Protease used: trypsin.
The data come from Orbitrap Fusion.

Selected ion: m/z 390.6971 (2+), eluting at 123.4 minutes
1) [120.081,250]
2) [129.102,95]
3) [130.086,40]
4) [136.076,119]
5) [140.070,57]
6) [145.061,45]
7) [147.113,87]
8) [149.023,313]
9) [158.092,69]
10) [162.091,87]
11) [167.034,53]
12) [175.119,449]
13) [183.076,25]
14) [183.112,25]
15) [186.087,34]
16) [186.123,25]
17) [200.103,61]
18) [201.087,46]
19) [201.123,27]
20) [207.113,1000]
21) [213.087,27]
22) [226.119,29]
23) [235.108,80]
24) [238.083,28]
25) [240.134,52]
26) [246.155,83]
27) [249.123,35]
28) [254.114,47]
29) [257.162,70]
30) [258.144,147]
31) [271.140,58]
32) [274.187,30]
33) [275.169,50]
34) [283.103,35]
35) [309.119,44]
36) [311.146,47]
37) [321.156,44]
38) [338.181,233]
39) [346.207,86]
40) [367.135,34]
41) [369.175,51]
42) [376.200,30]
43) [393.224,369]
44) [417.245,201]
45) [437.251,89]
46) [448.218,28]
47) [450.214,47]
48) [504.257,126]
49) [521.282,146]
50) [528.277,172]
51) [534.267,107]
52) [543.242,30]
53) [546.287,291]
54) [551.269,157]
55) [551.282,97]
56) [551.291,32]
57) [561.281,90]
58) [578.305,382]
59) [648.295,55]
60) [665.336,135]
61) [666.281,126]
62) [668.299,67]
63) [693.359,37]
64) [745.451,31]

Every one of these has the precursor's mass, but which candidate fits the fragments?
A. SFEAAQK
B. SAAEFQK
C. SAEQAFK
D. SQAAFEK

SFEAAQK, choice A. The b and y ion matches total 7 for A, 4 for B, 2 for C and 2 for D.

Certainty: 99%
Peak identities:
y1	147.113
y2	275.169
y3	346.207
y4	417.245
y5	546.287
y6	693.359
b2	235.108
y1-H2O	129.102
y1-NH3	130.086
y2-H2O	257.162
y2-NH3	258.144
y5-H2O	528.277
a2	207.113
internal AAQ	271.140
imm(F)	120.081